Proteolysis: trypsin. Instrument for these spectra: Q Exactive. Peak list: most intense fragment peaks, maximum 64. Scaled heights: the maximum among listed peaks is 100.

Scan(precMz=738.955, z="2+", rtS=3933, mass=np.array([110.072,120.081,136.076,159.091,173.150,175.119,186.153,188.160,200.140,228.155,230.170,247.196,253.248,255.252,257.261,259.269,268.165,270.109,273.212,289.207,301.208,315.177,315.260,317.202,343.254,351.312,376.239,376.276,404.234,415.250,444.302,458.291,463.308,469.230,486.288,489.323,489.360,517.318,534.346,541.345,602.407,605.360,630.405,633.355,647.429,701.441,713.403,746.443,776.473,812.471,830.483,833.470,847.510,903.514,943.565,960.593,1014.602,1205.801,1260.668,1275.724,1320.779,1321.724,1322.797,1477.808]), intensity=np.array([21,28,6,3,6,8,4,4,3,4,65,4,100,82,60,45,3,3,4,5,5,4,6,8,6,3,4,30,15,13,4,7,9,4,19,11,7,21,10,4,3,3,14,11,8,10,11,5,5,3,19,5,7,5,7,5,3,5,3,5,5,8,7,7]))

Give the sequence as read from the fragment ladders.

The precursor at m/z 738.955, charge 2+, has a neutral mass of 1475.895 Da.

Start at 19.018 (water plus a proton) and follow the y series from the C-terminus:
y1 376.276: +357.258 = K(+229.16)
y2 463.308: +87.032 = S
y3 534.346: +71.038 = A
y4 647.429: +113.083 = L/I
y5 776.473: +129.044 = E
y6 847.510: +71.037 = A
y7 960.593: +113.083 = L/I
Remaining mass between the last y ion and MH+: 516.31 = maybe M + R, or T + W, after taking off the terminal +229.16; order not shown

Take a proton (1.007) as the start and read the b series from the N-terminus:
b1 317.202: +316.195 = S with the terminal +229.16
b2 404.234: +87.032 = S
b3 517.318: +113.084 = L/I
b4 630.405: +113.087 = L/I
b5 701.441: +71.036 = A
b6 830.483: +129.042 = E
b7 943.565: +113.082 = L/I
b8 1014.602: +71.037 = A
Remaining mass between the last b ion and MH+ - H2O: 444.29 = maybe K(+229.16) + S; order not shown

The matching sequence is [+229.1629]-SSLLAELASK[+229.1629], which has a calculated mass of 1475.896 Da. Telling L from I takes more than these masses.

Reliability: 0.99
Annotated peaks: 376.276 is y1; 463.308 is y2; 534.346 is y3; 647.429 is y4; 776.473 is y5; 847.510 is y6; 960.593 is y7; 317.202 is b1; 404.234 is b2; 517.318 is b3; 630.405 is b4; 701.441 is b5; 830.483 is b6; 943.565 is b7; 1014.602 is b8; 415.250 is y6-H2O++; 812.471 is b6-H2O; 289.207 is a1; 376.239 is a2; 489.323 is a3; 602.407 is a4; 230.170 is tag ion